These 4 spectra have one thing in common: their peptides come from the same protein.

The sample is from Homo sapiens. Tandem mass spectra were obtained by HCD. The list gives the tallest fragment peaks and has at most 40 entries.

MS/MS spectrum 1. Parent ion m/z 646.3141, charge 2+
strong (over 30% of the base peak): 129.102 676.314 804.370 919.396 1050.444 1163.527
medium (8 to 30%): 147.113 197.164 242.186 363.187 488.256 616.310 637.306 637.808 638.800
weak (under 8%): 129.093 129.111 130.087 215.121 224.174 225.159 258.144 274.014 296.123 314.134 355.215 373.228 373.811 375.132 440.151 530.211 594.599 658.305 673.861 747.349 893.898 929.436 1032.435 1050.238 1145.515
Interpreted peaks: 147.113 -> y1 +K | 363.187 -> y3 +SE | 676.314 -> y6 +PSE | 747.349 -> y7 +A | 804.370 -> y8 +G | 919.396 -> y9 +D | 1050.444 -> y10 +M | 1163.527 -> y11 +L | 242.186 -> b2 +KL | 373.228 -> b3 +M | 488.256 -> b4 +D | 616.310 -> b6 +GA | 929.436 -> b9 +PSE | 1145.515 -> b11 +SE | 129.102 -> y1-18 | 130.087 -> y1-17 | 258.144 -> y2-18 | 658.305 -> y6-18 | 1032.435 -> y10-18 | 224.174 -> b2-18 | 225.159 -> b2-17 | 355.215 -> b3-18 | 637.306 -> precursor-18(2+) | 637.808 -> precursor-17(2+) | 296.123 -> PSE-18 internal | 314.134 -> PSE internal | 375.132 -> MDGA internal | 530.211 -> PSESE internal
Peptide: KLMDGAPSESEK
Estimated confidence: secure

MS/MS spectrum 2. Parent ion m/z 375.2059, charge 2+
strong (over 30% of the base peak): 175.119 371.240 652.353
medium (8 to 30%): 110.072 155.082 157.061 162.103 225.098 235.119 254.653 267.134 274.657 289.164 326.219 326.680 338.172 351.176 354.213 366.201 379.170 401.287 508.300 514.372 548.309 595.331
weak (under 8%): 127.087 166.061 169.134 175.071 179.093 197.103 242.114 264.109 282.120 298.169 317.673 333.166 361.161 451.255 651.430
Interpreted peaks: 175.119 -> y1 +R | 371.240 -> y3 +PV | 508.300 -> y4 +H | 254.653 -> y4(2+) | 595.331 -> y5 +S | 298.169 -> y5(2+) | 652.353 -> y6 +G | 326.680 -> y6(2+) | 155.082 -> b2 +PG | 242.114 -> b3 +S | 379.170 -> b4 +H | 354.213 -> y3-17 | 289.164 -> y5-18(2+) | 317.673 -> y6-18(2+) | 361.161 -> b4-18 | 127.087 -> a2 | 351.176 -> a4 | 366.201 -> precursor-18(2+) | 197.103 -> SH-28 internal | 225.098 -> SH internal | 235.119 -> HP internal | 264.109 -> GSH-18 internal | 282.120 -> GSH internal | 110.072 -> Imm-H
Peptide: PGSHPVR
Estimated confidence: secure

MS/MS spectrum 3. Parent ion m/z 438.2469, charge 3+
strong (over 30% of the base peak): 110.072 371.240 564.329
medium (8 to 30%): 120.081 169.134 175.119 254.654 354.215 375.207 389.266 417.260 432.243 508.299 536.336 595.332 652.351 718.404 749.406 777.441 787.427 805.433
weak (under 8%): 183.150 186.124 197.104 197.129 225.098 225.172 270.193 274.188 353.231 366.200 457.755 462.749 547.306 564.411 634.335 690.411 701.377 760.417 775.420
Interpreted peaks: 175.119 -> y1 +R | 274.188 -> y2 +V | 371.240 -> y3 +P | 186.124 -> y3(2+) | 508.299 -> y4 +H | 254.654 -> y4(2+) | 595.332 -> y5 +S | 652.351 -> y6 +G | 749.406 -> y7 +P | 375.207 -> y7(2+) | 270.193 -> b2 +RI | 417.260 -> b3 +F | 564.329 -> b4 +F | 718.404 -> b6 +PG | 805.433 -> b7 +S | 353.231 -> y3-18 | 354.215 -> y3-17 | 366.200 -> y7-18(2+) | 547.306 -> b4-17 | 701.377 -> b6-17 | 787.427 -> b7-18 | 462.749 -> b8-18(2+) | 389.266 -> a3 | 536.336 -> a4 | 690.411 -> a6 | 777.441 -> a7 | 432.243 -> precursor-18(3+) | 169.134 -> PV-28 internal | 197.104 -> SH-28 internal | 197.129 -> PV internal | 225.098 -> SH internal | 110.072 -> Imm-H | 120.081 -> Imm-F
Peptide: RIFFPGSHPVR
Estimated confidence: secure

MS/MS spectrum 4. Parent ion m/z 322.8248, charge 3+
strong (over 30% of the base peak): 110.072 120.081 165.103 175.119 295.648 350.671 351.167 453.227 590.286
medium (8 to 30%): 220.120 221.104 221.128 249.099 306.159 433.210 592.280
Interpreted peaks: 175.119 -> y1 +R | 306.159 -> y2 +M | 453.227 -> y3 +F | 590.286 -> y4 +H | 295.648 -> y4(2+) | 433.210 -> y6(2+) +FQ | 351.167 -> y5-17(2+) | 221.128 -> a2 | 110.072 -> Imm-H | 120.081 -> Imm-F
Peptide: TFQHFMR
Estimated confidence: secure

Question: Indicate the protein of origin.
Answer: Histone-lysine N-methyltransferase SMYD3 (SMYD3, Q9H7B4).

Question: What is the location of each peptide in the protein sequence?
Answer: KLMDGAPSESEK (111-122), TFQHFMR (150-156), RIFFPGSHPVR (359-369), PGSHPVR (363-369).

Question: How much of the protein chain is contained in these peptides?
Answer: Coverage by residue: 30 of 428 (7%).